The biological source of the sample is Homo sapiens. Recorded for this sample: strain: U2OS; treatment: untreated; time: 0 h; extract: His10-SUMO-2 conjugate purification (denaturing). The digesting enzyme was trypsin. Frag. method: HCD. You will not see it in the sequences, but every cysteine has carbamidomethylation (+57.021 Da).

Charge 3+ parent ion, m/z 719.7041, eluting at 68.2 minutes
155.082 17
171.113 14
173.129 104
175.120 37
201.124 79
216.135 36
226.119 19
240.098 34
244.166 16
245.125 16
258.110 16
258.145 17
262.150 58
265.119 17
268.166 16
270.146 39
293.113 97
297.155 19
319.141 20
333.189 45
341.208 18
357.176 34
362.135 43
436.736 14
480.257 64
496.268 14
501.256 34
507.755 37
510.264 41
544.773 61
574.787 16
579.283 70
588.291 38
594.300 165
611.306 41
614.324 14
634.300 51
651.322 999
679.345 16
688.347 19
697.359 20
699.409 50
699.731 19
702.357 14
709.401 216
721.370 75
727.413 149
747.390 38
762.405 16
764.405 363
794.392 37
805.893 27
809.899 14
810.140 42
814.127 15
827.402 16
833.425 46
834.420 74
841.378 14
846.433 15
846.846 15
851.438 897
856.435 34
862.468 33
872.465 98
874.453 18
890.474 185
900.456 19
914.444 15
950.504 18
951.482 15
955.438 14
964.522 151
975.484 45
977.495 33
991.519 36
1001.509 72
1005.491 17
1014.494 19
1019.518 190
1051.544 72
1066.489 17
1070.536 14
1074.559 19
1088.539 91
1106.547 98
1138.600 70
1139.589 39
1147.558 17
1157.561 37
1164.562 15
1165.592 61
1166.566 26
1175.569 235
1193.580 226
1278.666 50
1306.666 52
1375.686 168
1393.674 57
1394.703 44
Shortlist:
- EQLRSIYESSLSIGNFASR: 99%
Modified residues: none
Formula: C93H149N27O32
Theoretical neutral mass: 2156.0862 Da
Mass error: +2.0 ppm
Bonds covered: 15 of 18
From protein: BEN domain-containing protein 3 (BEND3, Q5T5X7)
Protein's organism: Homo sapiens
Precursor neutral mass: 2156.090 Da
Assigned peaks: internal IG 171.113 | internal SI-CO 173.129 | y1 175.120 | internal SI 201.124 | b2-H2O 240.098 | y2-NH3 245.125 | b2 258.110 | internal SIG 258.145 | y2 262.150 | internal YE-CO 265.119 | internal YE 293.113 | internal GNF 319.141 | y3 333.189 | b7-H2O(2+) 436.736 | y4 480.257 | b8-H2O(2+) 501.256 | b8(2+) 510.264 | b9-H2O(2+) 544.773 | b10-H2O(2+) 588.291 | y5 594.300 | b5 614.324 | y6-NH3 634.300 | y6 651.322 | b12-H2O(2+) 688.347 | b12(2+) 697.359 | b6-H2O 709.401 | b6 727.413 | y7-NH3 747.390 | y7 764.405 | y8-H2O 833.425 | y8-NH3 834.420 | y8 851.438 | b7-H2O 872.465 | b7 890.474 | y17(2+) 950.504 | y9 964.522 | a8 991.519 | b8-H2O 1001.509 | b8 1019.518 | y10 1051.544 | b9-H2O 1088.539 | b9 1106.547 | y11 1138.600 | a10 1165.592 | b10-H2O 1175.569 | b10 1193.580 | a11 1278.666 | b11 1306.666 | b12-H2O 1375.686